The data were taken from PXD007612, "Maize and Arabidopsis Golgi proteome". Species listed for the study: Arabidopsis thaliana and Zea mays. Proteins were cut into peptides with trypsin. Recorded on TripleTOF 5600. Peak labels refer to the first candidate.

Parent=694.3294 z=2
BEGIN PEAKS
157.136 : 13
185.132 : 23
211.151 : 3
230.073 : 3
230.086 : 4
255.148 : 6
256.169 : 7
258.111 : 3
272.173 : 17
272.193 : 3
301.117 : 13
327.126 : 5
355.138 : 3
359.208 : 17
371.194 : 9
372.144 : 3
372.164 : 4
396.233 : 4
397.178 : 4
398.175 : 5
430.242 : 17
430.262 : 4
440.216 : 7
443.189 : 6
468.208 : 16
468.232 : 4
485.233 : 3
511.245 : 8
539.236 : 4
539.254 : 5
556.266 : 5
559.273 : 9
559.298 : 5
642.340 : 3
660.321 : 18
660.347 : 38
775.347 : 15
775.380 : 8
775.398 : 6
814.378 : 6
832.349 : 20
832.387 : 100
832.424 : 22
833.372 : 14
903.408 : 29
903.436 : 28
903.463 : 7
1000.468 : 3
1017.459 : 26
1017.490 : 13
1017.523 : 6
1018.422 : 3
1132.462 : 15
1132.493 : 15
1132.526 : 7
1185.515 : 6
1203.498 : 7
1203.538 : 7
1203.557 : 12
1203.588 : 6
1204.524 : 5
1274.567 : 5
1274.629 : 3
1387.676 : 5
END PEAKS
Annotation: 272.173: y(2) +PR; 359.208: y(3) +S; 430.242: y(4) +A; 559.273: y(5) +E; 660.321: y(6) +T; 775.347: y(7) +D; 832.387: y(8) +G; 903.408: y(9) +A; 1017.459: y(10) +N; 1132.493: y(11) +D; 1203.538: y(12) +A; 1274.567: y(13) +A; 185.132: b(2) +LA; 256.169: b(3) +A; 371.194: b(4) +D; 485.233: b(5) +N; 556.266: b(6) +A; 255.148: y(2)-NH3; 642.340: y(6)-H2O; 814.378: y(8)-H2O; 1000.468: y(10)-NH3; 1185.515: y(12)-H2O; 468.208: b(5)-NH3; 539.254: b(6)-NH3; 157.136: a(2); 258.111: int AAD; 301.117: int ADN; 1204.524: y(12) isotope
Candidate: LAADNAGDTEASPR (99%)
Chemical formula: C55H90N18O24; Calculated mass: 1386.6375 Da; Cleavages seen: 12 of 13; Measured neutral mass: 1386.644 Da; Order taken from the database: P13-R14